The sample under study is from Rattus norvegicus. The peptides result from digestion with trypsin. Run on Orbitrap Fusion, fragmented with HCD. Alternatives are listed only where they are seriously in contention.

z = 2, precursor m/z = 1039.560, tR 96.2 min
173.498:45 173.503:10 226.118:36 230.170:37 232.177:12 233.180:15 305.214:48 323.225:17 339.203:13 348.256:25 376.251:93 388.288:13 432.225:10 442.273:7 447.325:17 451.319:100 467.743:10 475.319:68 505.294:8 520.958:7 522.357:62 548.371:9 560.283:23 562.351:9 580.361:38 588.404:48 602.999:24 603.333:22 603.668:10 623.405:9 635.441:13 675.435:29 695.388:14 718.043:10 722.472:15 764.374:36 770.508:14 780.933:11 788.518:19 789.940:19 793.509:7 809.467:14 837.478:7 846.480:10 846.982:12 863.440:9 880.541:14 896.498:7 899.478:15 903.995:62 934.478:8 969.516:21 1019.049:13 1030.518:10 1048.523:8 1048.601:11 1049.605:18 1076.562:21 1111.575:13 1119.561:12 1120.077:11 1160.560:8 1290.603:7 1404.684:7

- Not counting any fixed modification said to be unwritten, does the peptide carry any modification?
  Yes, this peptide carries a TMTpro tag on the N-terminus and a TMTpro tag on K13.

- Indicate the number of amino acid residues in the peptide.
  Number of residues: 13.

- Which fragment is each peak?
  451.319 -> y1 | 580.361 -> y2 | 695.388 -> y3 | 899.478 -> y5 | 1030.518 -> y6 | 1290.603 -> y8 | 376.251 -> b1 | 475.319 -> b2 | 588.404 -> b3 | 675.435 -> b4 | 788.518 -> b5 | 1048.601 -> b7 | 562.351 -> y2-H2O | 770.508 -> b5-H2O | 348.256 -> a1 | 447.325 -> a2 | 305.214 -> intact tag

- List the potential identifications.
  [TMTpro]-AVISLMEMGFDEK[TMTpro], probability 0.99

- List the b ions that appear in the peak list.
  b1, b2, b3, b4, b5 and b7.

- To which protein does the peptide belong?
  Ubiquitin-associated domain-containing protein 1 (Ubac1, Q5XIR9), residues 297 to 309 (other genes whose proteins hold it: 1).